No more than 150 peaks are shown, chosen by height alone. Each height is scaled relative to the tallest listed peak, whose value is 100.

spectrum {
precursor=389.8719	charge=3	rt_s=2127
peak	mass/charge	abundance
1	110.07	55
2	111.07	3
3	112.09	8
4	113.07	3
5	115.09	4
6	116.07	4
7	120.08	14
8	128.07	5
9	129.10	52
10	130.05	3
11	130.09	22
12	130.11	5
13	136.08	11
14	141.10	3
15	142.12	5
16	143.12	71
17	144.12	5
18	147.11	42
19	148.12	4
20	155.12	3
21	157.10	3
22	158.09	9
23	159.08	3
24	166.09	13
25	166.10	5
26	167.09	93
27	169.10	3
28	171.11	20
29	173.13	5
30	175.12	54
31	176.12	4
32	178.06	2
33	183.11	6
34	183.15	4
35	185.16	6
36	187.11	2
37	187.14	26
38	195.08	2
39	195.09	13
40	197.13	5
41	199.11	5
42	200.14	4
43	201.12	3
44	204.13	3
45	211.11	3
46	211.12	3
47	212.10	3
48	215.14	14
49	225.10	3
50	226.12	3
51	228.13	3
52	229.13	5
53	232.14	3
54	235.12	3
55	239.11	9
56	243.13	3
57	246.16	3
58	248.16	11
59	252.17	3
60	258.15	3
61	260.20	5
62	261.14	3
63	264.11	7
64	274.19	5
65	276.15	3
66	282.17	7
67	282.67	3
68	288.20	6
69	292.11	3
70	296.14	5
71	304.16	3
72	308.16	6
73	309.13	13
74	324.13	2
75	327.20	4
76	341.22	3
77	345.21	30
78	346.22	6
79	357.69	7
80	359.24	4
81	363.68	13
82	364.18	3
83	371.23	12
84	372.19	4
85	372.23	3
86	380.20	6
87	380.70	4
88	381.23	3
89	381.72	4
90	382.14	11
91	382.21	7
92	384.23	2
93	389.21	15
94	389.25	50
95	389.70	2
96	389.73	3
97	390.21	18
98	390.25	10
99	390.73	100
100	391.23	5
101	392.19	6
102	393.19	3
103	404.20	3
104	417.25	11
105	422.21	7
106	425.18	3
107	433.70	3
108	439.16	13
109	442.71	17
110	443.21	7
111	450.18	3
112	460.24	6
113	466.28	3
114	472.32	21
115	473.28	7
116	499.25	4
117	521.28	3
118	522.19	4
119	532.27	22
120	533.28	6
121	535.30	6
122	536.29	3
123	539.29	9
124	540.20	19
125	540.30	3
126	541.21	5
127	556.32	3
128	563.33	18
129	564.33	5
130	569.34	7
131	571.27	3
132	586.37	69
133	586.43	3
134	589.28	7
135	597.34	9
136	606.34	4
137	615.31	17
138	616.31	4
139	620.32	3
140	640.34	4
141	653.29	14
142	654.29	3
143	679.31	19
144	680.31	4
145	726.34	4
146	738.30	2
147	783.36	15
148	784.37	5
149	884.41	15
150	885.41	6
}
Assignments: y_1 +K = 147.11, y_2 +T = 248.16, y_3 +P = 345.21, y_4 +D = 460.24, y_5 +E = 589.28, y_6 +H = 726.34, y_6(2+) = 363.68, y_7 +G = 783.36, y_7(2+) = 392.19, y_8 +T = 884.41, y_8(2+) = 442.71, y_9(2+) +I = 499.25, b_2 +AV = 171.11, y_1-H2O = 129.10, y_1-NH3 = 130.09, y_2-NH3(2+) = 116.07, y_3-H2O = 327.20, y_5-H2O = 571.27, y_8-H2O(2+) = 433.70, a_2 = 143.12, TGH internal = 296.14, GHE internal = 324.13, VITG internal = 371.23, HED internal = 382.14, TGHE internal = 425.18, GHED internal = 439.16, imm(H) = 110.07, imm(H) 13C = 111.07, y_1-H2O 13C = 130.11, a_2 13C = 144.12, y_1 13C = 148.12, y_3 13C = 346.22, y_6(2+) 13C = 364.18, VITG internal 13C = 372.23, y_8(2+) 13C = 443.21, y_7 13C = 784.37, y_8 13C = 885.41
Call: AVITGHEDPTK, 99%
Calculated mass: 1166.5932 Da
Precursor mass error: +0.6 ppm
Share of listed intensity explained: 33%
Bonds covered: 9 of 10
Neutral mass: 1166.594 Da

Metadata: Digestion: trypsin. Mass spectrometer Orbitrap Exploris 480, fragmentation HCD.